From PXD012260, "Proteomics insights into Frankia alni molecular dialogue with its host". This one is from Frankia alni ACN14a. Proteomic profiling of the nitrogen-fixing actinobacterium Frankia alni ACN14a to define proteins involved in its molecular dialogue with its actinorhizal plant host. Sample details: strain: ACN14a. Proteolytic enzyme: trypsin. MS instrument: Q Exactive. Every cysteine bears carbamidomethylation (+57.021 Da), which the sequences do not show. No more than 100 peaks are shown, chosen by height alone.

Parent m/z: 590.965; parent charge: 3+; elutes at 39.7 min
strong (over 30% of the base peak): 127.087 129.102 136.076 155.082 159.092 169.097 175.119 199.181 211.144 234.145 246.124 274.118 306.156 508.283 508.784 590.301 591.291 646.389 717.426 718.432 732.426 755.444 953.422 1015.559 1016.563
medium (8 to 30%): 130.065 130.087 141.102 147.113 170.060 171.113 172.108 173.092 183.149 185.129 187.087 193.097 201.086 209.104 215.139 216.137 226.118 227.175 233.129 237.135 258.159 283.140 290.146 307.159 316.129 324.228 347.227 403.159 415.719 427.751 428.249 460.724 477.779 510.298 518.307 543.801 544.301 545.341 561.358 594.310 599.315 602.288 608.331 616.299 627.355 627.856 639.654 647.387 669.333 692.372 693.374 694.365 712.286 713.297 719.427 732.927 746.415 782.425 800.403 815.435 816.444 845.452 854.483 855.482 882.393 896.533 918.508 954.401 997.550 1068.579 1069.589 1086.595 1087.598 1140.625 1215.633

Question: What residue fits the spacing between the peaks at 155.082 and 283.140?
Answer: Gap 128.058: glutamine (Q), residue mass 128.059.

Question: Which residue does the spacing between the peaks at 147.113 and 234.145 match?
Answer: Gap: 87.032 | Match: serine (S) | Residue mass: 87.032

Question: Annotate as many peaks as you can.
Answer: y1 +K 147.113 | y2 +S 234.145 | y3 +I 347.227 | y5 +TL 561.358 | y7 +GH 755.444 | y8 +Y 918.508 | y9 +P 1015.559 | y9(2+) 508.283 | y10 +A 1086.595 | y10(2+) 543.801 | y11 +E 1215.633 | y11(2+) 608.331 | b2 +GP 155.082 | b3 +Q 283.140 | y1-18 129.102 | y1-17 130.087 | y2-18 216.137 | y9-18 997.550 | y10-18 1068.579 | y11-18(2+) 599.315 | y14-17(2+) 800.403 | a2 127.087 | int(SWE) 403.159 | int(PYGHTL) 669.333 | imm(Y) 136.076 | imm(W) 159.092 | y9(2+) 13C 508.784 | y10(2+) 13C 544.301 | y9 13C 1016.563 | y10 13C 1087.598

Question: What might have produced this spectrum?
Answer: GPQSWEAPYGHTLISK
P(correct): 0.99

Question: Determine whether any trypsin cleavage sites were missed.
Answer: No.

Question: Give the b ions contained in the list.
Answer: b2 and b3.